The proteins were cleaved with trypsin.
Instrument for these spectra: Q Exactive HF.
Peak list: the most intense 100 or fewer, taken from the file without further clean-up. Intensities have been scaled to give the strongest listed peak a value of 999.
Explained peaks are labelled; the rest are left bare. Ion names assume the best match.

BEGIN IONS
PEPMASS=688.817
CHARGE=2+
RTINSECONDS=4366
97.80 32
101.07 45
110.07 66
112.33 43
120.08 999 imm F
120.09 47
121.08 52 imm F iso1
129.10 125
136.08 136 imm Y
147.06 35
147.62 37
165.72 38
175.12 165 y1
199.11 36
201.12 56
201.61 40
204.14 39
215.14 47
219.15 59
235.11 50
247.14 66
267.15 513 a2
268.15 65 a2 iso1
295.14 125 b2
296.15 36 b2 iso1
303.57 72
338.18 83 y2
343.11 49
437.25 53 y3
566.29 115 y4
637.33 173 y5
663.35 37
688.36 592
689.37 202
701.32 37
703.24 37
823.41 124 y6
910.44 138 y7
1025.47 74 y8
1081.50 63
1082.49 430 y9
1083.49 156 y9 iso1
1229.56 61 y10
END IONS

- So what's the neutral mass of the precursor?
  1375.619 Da, obtained as 2 × (m/z − 1.00728).

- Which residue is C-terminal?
  R, that is, arginine.

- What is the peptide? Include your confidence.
    FFGN[+0.9840]SWAEVYR (very high)

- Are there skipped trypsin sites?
  Zero missed sites.